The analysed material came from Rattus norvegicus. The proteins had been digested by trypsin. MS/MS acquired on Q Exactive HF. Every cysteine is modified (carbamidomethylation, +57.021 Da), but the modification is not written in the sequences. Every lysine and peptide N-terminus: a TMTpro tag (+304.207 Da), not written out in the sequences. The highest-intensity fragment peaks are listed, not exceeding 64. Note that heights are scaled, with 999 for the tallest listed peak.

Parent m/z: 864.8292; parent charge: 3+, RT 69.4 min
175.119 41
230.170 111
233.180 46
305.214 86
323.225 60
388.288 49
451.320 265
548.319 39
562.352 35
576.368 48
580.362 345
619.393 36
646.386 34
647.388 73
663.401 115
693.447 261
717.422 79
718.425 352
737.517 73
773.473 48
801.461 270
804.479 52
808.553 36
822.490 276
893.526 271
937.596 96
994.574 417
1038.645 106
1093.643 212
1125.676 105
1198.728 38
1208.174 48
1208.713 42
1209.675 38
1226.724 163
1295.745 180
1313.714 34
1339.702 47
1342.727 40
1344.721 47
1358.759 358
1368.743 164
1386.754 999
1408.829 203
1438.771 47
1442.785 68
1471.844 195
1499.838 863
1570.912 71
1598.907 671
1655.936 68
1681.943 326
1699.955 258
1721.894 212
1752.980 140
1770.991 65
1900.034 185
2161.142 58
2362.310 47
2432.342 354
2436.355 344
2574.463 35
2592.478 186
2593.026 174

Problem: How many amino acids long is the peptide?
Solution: Residues: 15.

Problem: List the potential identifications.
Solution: KAETSTCIVTAEIEK
Confidence: firm

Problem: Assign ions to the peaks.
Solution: 1386.754 is b(7) | 1499.838 is b(8) | 1598.907 is b(9) | 994.574 is y(6) | 1358.759 is a(7) | 580.362 is y(2) | 1681.943 is b(10)-H2O | 822.490 is y(4) | 893.526 is y(5) | 451.320 is y(1) | 693.447 is y(3) | 1699.955 is b(10) | 1093.643 is y(7) | 1471.844 is a(8) | 2592.478 is precursor | 1900.034 is b(12) | 1368.743 is b(7)-H2O | 1226.724 is b(6) | 1752.980 is b(11)-H2O | 1038.645 is b(4) | 1125.676 is b(5) | 937.596 is b(3) | 305.214 is tag ion | 737.517 is b(1) | 1570.912 is a(9) | 1770.991 is b(11) | 804.479 is y(4)-H2O | 1208.713 is b(6)-H2O | 1198.728 is a(6) | 808.553 is b(2) | 562.352 is y(2)-H2O

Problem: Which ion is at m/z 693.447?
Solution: The ion y(3) gives the peak at m/z 693.447; it corresponds to the last 3 residues (IEK), charge 1+.

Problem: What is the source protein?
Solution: PHD finger protein 20-like protein 1 (Phf20l1, Q4V9H5), residues 215 to 229.

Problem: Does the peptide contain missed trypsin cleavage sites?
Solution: Number missed: 1, directly after K1.

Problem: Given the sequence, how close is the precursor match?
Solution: The calculated m/z is 864.8293, so the error is -0.2 ppm.